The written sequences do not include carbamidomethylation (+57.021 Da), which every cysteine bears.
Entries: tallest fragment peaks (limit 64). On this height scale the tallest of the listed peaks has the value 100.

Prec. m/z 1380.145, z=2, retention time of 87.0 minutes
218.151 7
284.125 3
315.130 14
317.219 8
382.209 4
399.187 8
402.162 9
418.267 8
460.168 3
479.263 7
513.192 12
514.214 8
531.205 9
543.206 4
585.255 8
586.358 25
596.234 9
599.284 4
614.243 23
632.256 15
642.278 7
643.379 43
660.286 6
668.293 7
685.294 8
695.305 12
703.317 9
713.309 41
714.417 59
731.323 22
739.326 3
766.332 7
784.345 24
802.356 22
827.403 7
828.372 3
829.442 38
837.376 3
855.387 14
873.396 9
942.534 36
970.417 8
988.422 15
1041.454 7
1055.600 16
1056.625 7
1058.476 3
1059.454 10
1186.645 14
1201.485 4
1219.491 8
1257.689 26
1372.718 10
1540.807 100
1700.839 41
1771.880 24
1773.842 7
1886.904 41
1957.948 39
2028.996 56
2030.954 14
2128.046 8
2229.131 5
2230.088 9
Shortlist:
- AGADSETVAADACPADAMILDAGPATVAK (very high, 99%)
Chemical formula: C114H187N31O44S2
Monoisotopic mass: 2758.2790 Da
Share of listed intensity explained: 77%
Backbone bonds with an ion: 21 of 28
Protein match: Phosphoglycerate kinase (pgk, A1B3B8)
Observed mass: 2758.275 Da
Stretches of unproven order: A1-D4, P14-A15, M18-I19, P24-A25, A28-K29
Fragment ions:
ion	m/z
y2	218.151
y3	317.219
y4	418.267
y6	586.358
y7	643.379
y8	714.417
y9	829.442
y10	942.534
y12	1186.645
y13	1257.689
y14	1372.718
y16	1540.807
y17	1700.839
y18	1771.880
y19	1886.904
y20	1957.948
y22	2128.046
b4	315.130
b5	402.162
b6	531.205
b7	632.256
b8	731.323
b9	802.356
b10	873.396
b11	988.422
b12	1059.454
b13	1219.491
b6-H2O	513.192
b7-H2O	614.243
b8-H2O	713.309
b9-H2O	784.345
b10-H2O	855.387
b11-H2O	970.417
b12-H2O	1041.454
b13-H2O	1201.485
int(PAD)	284.125
int(PADAMI)	599.284

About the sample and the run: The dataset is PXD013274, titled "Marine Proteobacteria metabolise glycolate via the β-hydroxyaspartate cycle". Source organism: Paracoccus denitrificans PD1222. Recorded for this sample: strain: PD1222; material: cells; time: mid-exponential phase; extract: SDS lysate, tryptic peptides (SP3). Enzymatic digestion was performed using trypsin. Instrument of acquisition: Q Exactive.